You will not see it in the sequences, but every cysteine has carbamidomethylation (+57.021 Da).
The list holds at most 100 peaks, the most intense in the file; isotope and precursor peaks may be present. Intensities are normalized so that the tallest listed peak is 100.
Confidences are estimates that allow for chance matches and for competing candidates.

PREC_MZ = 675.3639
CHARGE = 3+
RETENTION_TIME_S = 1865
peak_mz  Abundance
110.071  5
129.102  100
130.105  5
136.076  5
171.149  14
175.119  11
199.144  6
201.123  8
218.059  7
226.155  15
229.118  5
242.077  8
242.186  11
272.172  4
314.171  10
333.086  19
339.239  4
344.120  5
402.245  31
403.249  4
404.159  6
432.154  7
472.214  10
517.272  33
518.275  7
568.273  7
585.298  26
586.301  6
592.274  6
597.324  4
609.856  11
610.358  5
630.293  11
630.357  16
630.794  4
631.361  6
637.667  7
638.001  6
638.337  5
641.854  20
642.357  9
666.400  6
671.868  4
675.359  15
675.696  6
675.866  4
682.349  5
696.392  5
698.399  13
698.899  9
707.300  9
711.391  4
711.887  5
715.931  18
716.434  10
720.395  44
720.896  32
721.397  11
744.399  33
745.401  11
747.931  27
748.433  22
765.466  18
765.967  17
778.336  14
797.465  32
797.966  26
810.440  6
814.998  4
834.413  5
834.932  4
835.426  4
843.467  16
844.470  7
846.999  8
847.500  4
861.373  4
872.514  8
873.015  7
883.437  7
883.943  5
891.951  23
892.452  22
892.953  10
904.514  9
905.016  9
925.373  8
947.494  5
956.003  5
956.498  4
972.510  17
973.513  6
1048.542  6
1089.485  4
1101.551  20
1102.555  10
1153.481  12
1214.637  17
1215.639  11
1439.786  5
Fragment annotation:
175.119,y1 +R
402.245,y3 +NI
517.272,y4 +N[Deamidated]
630.357,y5 +L
744.399,y6 +N
843.467,y7 +V
972.510,y8 +E
1101.551,y9 +E
1214.637,y10 +L
671.868,y11++ +K
1439.786,y12 +P
720.395,y12++
834.932,y14++ +ND
891.951,y15++ +N
956.003,y16++ +K
637.667,y16+++
242.186,b2 +IK
585.298,b5 +NND
682.349,b6 +P
810.440,b7 +K
711.391,y12-H2O++
711.887,y12-NH3++
883.437,y15-NH3++
947.494,y16-NH3++
568.273,b5-NH3
675.359,precursor+++
339.239,int PKL
344.120,int NND
472.214,int KNND
597.324,int PKLEE
696.392,int PKLEEV
403.249,y3 M+1
518.275,y4 M+1
586.301,b5 M+1
631.361,y5 M+1
638.001,y16+++ M+1
638.337,y16+++ M+2
675.696,precursor+++ M+1
720.896,y12++ M+1
721.397,y12++ M+2
745.401,y6 M+1
835.426,y14++ M+1
844.470,y7 M+1
883.943,y15-NH3++ M+1
892.452,y15++ M+1
892.953,y15++ M+2
956.498,y16++ M+1
973.513,y8 M+1
1102.555,y9 M+1
1215.639,y10 M+1
Plausible peptides:
- IKNNDPKLEEVNLN[Deamidated]NIR | firm, 98%
Modifications: deamidation on N14
Theoretical neutral mass: 2023.0698 Da
Matched intensity: 49%
Source protein: Tropomodulin-1 (TMOD1, P28289)
Species: Homo sapiens
Precursor neutral mass: 2023.070 Da

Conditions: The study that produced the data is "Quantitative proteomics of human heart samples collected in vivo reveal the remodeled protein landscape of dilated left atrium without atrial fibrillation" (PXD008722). Material from Homo sapiens was analysed. The protease used was trypsin. For these measurements the instrument was Q Exactive and fragmentation was done by HCD.